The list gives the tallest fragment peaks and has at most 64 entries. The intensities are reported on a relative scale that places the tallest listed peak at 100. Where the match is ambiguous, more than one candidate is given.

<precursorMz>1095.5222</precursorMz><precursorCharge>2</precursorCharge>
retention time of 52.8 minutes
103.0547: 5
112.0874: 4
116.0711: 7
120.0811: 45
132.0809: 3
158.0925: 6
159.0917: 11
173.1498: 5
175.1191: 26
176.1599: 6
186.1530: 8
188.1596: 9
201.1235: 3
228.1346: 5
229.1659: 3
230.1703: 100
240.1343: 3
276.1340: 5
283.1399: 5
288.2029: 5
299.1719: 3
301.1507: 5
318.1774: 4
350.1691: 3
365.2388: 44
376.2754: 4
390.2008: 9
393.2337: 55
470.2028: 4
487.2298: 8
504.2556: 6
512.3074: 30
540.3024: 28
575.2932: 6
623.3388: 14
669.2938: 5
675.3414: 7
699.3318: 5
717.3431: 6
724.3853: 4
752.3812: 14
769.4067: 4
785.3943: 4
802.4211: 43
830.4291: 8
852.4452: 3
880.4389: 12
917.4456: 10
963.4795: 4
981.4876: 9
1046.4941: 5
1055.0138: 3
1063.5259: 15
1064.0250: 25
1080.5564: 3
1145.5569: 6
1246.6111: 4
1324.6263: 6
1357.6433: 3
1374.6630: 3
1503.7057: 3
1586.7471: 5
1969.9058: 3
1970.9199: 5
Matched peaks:
m/z 112.0874: imm. R-NH3
m/z 120.0811: imm. F
m/z 158.0925: y1-NH3
m/z 159.0917: imm. W
m/z 175.1191: y1
m/z 201.1235: int(TV)
m/z 228.1346: int(NL)
m/z 230.1703: whole tag
m/z 299.1719: int(NLA)
m/z 301.1507: y2-NH3
m/z 318.1774: y2
m/z 365.2388: a1
m/z 393.2337: b1
m/z 487.2298: y3-NH3
m/z 504.2556: y3
m/z 512.3074: a2
m/z 540.3024: b2
m/z 575.2932: y4
m/z 623.3388: b3-CH4SO
m/z 752.3812: b4-CH4SO
m/z 785.3943: y6-NH3
m/z 802.4211: y6
m/z 880.4389: b5-CH4SO
m/z 917.4456: y7
m/z 981.4876: b6-CH4SO
m/z 1046.4941: y8
m/z 1063.5259: parent-CH4SO^2
m/z 1064.0250: parent-CH4SO^2+i
m/z 1080.5564: b7-CH4SO
m/z 1145.5569: y9
m/z 1246.6111: y10
m/z 1324.6263: b9-CH4SO
m/z 1357.6433: y11-NH3
m/z 1374.6630: y11
m/z 1503.7057: y12
m/z 1586.7471: y13-CH4SO
Sequence: [+229.1629]-YFM[+15.9949]EQTVEDNLAWE[+14.0157]R (confidence 0.90)
Modifications: a TMT 6/10/11-plex tag on the N-terminus, oxidation on M3 and methylation on E14; Calculated mass: 2189.0302 Da; Mass error: -0.2 ppm; Backbone bonds with an ion: 13 of 14; From protein: Myomesin 2 (Myom2, Q14BI5); Protein positions: 129-143; Taxon: Mus musculus; Residues whose order the peaks leave open: N10-L11

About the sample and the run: Source species: Mus musculus. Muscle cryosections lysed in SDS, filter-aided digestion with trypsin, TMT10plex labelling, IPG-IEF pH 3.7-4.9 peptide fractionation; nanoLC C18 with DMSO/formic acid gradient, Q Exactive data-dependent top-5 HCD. Protease used: trypsin. Mass spectrometer: Q Exactive. Fragmentation method: HCD.